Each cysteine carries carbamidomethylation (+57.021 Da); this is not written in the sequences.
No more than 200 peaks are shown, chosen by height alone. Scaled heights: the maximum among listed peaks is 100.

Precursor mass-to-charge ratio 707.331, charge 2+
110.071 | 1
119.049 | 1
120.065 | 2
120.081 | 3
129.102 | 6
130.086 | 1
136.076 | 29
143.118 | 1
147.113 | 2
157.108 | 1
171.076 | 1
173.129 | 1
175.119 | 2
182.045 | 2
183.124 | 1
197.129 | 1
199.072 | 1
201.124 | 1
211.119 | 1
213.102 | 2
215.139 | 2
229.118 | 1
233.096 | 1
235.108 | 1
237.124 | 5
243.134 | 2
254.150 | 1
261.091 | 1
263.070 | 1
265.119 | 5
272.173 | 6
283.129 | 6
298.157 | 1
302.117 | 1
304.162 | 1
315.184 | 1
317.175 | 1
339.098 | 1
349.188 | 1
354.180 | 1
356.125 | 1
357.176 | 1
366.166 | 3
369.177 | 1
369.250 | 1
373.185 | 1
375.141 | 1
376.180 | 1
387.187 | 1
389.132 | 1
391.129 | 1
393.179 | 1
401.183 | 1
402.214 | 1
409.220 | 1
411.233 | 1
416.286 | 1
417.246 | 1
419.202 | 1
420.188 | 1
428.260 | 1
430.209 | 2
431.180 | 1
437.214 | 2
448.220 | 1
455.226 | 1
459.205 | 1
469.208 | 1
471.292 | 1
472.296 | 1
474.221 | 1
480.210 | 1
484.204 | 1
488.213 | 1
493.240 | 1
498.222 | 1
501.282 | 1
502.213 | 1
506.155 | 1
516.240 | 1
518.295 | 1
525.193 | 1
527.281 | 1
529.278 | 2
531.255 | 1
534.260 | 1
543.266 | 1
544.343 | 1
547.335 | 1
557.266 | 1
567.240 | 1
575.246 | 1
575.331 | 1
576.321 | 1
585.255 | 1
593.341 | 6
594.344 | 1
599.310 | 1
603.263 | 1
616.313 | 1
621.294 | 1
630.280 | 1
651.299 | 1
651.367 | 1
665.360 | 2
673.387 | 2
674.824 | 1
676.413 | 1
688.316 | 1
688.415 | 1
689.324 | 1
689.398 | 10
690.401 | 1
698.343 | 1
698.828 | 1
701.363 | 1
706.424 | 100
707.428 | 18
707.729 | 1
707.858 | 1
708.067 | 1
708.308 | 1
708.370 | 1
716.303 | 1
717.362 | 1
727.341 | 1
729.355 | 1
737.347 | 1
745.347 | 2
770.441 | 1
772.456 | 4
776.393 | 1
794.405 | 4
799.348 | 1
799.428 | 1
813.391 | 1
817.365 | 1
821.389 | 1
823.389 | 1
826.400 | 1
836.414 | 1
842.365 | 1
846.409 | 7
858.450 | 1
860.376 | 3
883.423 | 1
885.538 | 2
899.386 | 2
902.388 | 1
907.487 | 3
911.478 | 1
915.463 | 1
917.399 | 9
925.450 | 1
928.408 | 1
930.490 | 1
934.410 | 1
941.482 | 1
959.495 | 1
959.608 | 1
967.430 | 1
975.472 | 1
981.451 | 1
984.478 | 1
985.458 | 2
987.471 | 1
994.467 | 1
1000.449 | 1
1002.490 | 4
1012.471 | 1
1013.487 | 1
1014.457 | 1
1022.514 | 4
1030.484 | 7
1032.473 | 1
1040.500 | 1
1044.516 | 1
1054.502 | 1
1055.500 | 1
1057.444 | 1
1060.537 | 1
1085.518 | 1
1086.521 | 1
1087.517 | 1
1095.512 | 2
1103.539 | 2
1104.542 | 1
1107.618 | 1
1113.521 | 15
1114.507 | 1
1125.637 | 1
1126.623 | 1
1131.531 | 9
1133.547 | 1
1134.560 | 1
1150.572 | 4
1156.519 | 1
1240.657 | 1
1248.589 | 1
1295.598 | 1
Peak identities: 120.07 is y1 +T; 283.13 is y2 +Y; 315.18 is b2 +KW; 430.21 is b3 +D; 529.28 is b4 +V; 616.31 is b5 +S; 745.35 is b6 +E; 860.38 is b7 +D; 917.40 is b8 +G; 459.21 is b8++; 1030.48 is b9 +L; 1131.53 is b10 +T; 265.12 is y2-H2O; 366.17 is y3-H2O; 651.30 is y6-H2O; 298.16 is b2-NH3; 727.34 is b6-H2O; 842.37 is b7-H2O; 899.39 is b8-H2O; 1012.47 is b9-H2O; 1113.52 is b10-H2O; 1114.51 is b10-NH3; 557.27 is b10-H2O++; 402.21 is a3; 501.28 is a4; 1002.49 is a9; 1103.54 is a10; 197.13 is int(LT-H2O); 215.14 is int(LT); 387.19 is int(DGLT); 389.13 is int(SEDG); 401.18 is int(WDV); 431.18 is int(DVSE); 488.21 is int(WDVS); 136.08 is imm. Y; 1104.54 is a10 iso1
Match: KWDVSEDGLTYT, 99%
Modified residues: none | Calculated mass: 1412.6460 Da | Matched intensity: 29% | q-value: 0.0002 | Termini: one end was not made by the enzyme

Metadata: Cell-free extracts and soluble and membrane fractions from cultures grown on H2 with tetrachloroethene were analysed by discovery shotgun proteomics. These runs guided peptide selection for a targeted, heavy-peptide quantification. Digestion of the proteins employed trypsin. The spectra were recorded on Orbitrap Exploris 480.